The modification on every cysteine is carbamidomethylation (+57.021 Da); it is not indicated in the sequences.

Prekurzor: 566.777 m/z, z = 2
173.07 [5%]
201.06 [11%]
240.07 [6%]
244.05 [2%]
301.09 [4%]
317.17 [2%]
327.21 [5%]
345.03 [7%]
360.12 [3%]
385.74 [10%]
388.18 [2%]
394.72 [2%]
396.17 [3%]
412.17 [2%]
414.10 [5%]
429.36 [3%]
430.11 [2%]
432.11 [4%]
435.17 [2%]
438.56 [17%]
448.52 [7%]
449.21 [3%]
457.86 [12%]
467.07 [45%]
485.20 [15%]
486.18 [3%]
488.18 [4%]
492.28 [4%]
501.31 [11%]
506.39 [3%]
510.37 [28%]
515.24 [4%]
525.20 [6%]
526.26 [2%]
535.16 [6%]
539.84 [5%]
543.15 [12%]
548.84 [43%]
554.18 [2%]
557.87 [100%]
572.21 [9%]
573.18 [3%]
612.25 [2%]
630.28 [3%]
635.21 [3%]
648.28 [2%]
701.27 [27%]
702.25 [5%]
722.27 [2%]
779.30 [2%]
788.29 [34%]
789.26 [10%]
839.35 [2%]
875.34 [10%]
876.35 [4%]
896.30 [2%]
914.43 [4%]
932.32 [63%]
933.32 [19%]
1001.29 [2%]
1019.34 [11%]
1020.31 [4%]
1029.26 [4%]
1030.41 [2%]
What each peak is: 173.07: a2, 201.06: b2, 240.07: b3-H2O, 244.05: y2, 301.09: y3, 327.21: b4-H2O, 345.03: b4, 385.74: y8-H2O^2, 388.18: y4, 394.72: y8^2, 414.10: b5-H2O, 432.11: b5, 438.56: y9^2, 457.86: y10-H2O^2, 467.07: y10^2, 485.20: y5, 486.18: y5+i, 501.31: y11-H2O^2, 510.37: y11^2, 543.15: b6-H2O, 554.18: y6-H2O, 557.87: precursor-H2O^2, 572.21: y6, 573.18: y6+i, 630.28: b7-H2O, 648.28: b7, 701.27: y7, 702.25: y7+i, 788.29: y8, 789.26: y8+i, 875.34: y9, 876.35: y9+i, 914.43: y10-H2O, 932.32: y10, 933.32: y10+i, 1019.34: y11, 1020.31: y11+i
Likeliest peptide: LSGSSESPSGPK
Chance of being right: 0.99
Chemical formula: C46H77N13O20
Theoretical neutral mass: 1131.5408 Da
Matched intensity: 81%
Bonds covered: 10 of 11
Residues whose order the peaks leave open: P11-K12

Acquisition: Sample details: run type: standard; material: synthetic tryptic peptide pool. The fragmentation method was CID, and the measurements were made on Orbitrap Fusion ETD. Fragment tolerance: 0.5 m/z. The sample consists of synthetic peptides.